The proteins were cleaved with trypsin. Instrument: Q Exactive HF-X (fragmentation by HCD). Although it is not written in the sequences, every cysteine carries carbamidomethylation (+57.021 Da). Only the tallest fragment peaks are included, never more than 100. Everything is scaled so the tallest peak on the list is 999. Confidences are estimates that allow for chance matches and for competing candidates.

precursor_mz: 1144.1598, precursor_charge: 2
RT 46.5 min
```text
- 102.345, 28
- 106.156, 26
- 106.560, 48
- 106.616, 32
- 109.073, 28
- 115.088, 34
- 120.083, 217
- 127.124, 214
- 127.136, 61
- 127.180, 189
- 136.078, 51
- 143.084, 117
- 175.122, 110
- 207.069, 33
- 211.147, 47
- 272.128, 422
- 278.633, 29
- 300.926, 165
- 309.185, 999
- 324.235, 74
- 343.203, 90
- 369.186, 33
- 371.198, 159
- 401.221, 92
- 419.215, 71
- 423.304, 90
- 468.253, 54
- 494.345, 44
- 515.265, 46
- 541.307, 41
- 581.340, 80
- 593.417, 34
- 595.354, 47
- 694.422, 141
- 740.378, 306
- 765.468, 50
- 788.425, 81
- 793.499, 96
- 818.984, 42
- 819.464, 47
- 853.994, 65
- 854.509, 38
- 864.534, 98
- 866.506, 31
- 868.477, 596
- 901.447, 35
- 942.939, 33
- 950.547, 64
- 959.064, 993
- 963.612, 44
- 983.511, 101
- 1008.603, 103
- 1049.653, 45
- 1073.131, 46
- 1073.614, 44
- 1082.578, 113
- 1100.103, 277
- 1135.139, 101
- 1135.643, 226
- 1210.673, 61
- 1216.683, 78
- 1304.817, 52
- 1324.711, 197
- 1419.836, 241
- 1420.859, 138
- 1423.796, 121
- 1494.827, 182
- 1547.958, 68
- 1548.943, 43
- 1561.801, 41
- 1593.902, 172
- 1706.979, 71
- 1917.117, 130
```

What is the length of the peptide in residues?
It contains 22 residues.

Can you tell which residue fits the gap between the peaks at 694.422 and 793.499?
Spacing 99.077 -> valine (V), residue mass 99.068.

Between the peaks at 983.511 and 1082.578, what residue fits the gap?
A residue mass of 99.068, that of valine (V), matches the observed gap of 99.067.

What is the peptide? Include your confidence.
AAEVPIIVAVNKVDKPGANPER (prob. 99%)

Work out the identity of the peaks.
y1 = 175.122; y3 = 401.221; y4 = 515.265; y7 = 740.378; y8 = 868.477; y9 = 983.511; y10 = 1082.578; y11 = 1210.673; y12 = 1324.711; y13 = 1423.796; y14 = 1494.827; y15 = 1593.902; y16 = 1706.979; y16++ = 853.994; y18 = 1917.117; y18++ = 959.064; y19++ = 1008.603; y20++ = 1073.131; b2 = 143.084; b3 = 272.128; b4 = 371.198; b5 = 468.253; b6 = 581.340; b7 = 694.422; b8 = 793.499; b9 = 864.534; b10 = 963.612; b13 = 1304.817; b14 = 1419.836; b15 = 1547.958; y18-NH3++ = 950.547; b15-H2O++ = 765.468; a2 = 115.088; a4 = 343.203; p-NH3++ = 1135.643; PI internal = 211.147; PII internal = 324.235; VPII internal = 423.304; PIIVA internal = 494.345

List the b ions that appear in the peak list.
b2, b3, b4, b5, b6, b7, b8, b9, b10, b13, b14 and b15.

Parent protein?
Translation initiation factor IF-2 (infB, A0AAW9JZQ6, Carnobacterium maltaromaticum), residues 425 to 446.

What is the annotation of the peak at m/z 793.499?
m/z 793.499: b8, the first 8 residues (AAEVPIIV), charge 1+.

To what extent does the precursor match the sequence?
Computed m/z 1144.1421, giving +15.5 ppm error.